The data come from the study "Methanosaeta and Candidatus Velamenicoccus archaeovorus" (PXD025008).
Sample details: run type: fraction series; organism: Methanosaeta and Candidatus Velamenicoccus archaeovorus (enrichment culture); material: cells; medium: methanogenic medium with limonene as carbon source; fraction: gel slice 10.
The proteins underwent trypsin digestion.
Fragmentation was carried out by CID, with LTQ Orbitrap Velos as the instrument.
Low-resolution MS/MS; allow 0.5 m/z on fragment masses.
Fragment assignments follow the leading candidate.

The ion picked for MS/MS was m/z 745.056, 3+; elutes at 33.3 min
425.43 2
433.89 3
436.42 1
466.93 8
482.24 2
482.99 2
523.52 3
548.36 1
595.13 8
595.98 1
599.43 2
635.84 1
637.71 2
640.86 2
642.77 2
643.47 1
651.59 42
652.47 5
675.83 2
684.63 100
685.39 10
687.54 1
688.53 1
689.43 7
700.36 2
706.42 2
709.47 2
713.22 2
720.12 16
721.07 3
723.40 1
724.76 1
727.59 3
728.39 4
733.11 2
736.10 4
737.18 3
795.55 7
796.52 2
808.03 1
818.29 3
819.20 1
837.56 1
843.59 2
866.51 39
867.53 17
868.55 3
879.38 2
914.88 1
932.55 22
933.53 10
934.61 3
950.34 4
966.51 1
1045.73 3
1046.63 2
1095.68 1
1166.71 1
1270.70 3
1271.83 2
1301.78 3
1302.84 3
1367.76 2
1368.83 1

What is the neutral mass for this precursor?
With 1.00728 as the proton mass, (m/z − 1.00728) × 3 = 2232.146 Da.

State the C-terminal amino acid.
K, lysine.

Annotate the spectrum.
932.55 → y(10)
466.93 → y(10)(2+)
1045.73 → y(11)
523.52 → y(11)(2+)
1270.70 → y(13)
1367.76 → y(14)
684.63 → y(14)(2+)
720.12 → y(15)(2+)
599.43 → b(5)
795.55 → b(7)
866.51 → b(8)
433.89 → b(8)(2+)
595.13 → b(11)(2+)
1301.78 → b(12)
651.59 → b(12)(2+)
843.59 → b(16)(2+)
950.34 → b(19)(2+)
689.43 → y(8)-17
796.52 → b(7) iso1
867.53 → b(8) iso1
933.53 → y(10) iso1
1046.63 → y(11) iso1
1271.83 → y(13) iso1
1302.84 → b(12) iso1
1368.83 → y(14) iso1

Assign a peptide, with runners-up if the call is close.
RQGQEPVAPPQLPESAAAASTK
Posterior probability: 99%

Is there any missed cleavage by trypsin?
The peptide has 1, after R1.

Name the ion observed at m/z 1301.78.
m/z 1301.78 represents b(12), namely the first 12 residues (RQGQEPVAPPQL), charge 1+.

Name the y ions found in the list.
y10, y11, y13, y14 and y15.